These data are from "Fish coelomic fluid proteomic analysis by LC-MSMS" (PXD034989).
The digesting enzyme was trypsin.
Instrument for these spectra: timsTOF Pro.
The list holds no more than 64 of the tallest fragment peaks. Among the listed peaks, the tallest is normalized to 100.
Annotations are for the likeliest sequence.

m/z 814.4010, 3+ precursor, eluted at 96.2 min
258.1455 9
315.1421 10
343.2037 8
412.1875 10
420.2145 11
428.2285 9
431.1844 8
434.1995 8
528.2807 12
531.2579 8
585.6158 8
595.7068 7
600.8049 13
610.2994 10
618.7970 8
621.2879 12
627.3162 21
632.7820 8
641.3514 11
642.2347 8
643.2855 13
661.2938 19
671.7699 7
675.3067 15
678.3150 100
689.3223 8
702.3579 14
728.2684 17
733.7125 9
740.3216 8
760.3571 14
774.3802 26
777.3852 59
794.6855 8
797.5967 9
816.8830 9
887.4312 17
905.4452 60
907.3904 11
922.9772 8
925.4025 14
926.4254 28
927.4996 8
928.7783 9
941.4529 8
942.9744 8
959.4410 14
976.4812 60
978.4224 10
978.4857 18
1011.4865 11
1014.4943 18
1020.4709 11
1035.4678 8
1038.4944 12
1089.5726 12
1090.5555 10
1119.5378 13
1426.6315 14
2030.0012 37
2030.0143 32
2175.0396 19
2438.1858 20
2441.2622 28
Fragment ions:
y10 976.4812
y11 1089.5726
y13++ 702.3579
y18 2030.0143
b3 412.1875
b7 925.4025
b8 1038.4944
y12-NH3++ 600.8049
b7-H2O 907.3904
internal-IWQ 428.2285
internal-PETWI 627.3162
Peptide call: TYFPETWIWQLSQVGNAGSTR, fairly confident, 90%
Theoretical neutral mass: 2440.1812 Da
Precursor mass error: +0.0 ppm
Matched intensity: 20%
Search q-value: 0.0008
From protein: Alpha-2-macroglobulin-like protein 1 (LOC113048797, A0A6P6K2M8)
Residues: 723-743